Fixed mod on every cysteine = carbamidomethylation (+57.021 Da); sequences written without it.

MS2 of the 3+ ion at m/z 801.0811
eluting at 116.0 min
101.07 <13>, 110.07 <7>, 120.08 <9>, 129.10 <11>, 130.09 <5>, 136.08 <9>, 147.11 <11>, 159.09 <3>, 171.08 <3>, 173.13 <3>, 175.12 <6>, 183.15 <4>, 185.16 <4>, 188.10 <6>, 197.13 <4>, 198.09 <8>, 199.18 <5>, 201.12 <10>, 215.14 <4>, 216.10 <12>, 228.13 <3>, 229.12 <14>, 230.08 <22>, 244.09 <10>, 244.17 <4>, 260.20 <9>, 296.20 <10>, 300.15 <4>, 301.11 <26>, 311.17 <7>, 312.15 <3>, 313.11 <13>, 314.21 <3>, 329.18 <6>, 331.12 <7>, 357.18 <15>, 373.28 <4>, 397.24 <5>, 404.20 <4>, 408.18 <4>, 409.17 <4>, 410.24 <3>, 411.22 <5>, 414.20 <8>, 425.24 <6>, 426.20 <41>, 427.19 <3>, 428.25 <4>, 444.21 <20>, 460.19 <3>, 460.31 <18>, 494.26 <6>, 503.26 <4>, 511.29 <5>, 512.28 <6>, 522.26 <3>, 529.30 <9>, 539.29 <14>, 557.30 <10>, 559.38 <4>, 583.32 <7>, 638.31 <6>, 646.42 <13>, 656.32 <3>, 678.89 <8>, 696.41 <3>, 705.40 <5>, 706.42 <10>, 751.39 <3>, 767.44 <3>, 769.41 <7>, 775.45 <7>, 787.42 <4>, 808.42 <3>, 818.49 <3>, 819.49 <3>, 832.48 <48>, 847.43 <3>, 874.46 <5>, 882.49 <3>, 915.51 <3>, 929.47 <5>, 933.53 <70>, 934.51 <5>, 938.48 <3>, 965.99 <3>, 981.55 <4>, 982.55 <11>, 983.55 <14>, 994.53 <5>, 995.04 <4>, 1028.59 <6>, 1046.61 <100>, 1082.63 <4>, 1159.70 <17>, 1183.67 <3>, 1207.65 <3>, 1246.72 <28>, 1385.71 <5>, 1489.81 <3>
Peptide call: DNALIQMAEAHQAQLAIAHLDK (confidence 90%)
Theoretical neutral mass: 2400.2220 Da | Precursor mass error: -0.2 ppm | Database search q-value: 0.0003 | Protein: RRM domain-containing protein (DPMN_081978, A0A9D4BIB9) | Protein positions: 492-513 | Precursor neutral mass: 2400.221 Da
Peaks accounted for: 101.07 [immonium Q]; 110.07 [immonium H]; 129.10 [y(1)-H2O]; 130.09 [y(1)-NH3]; 147.11 [y(1)]; 230.08 [b(2)]; 301.11 [b(3)]; 414.20 [b(4)]; 512.28 [y(4)]; 583.32 [y(5)]; 638.31 [b(6)-NH3]; 696.41 [y(6)]; 767.44 [y(7)]; 808.42 [y(15)++]; 929.47 [y(17)-NH3++]; 994.53 [y(18)++]

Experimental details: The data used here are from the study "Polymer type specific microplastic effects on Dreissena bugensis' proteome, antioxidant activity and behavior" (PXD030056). Organism(s): Dreissena rostriformis bugensis. Experimental condition: material: digestive gland. Cleavage enzyme: trypsin. Instrument of acquisition: Q Exactive HF-X.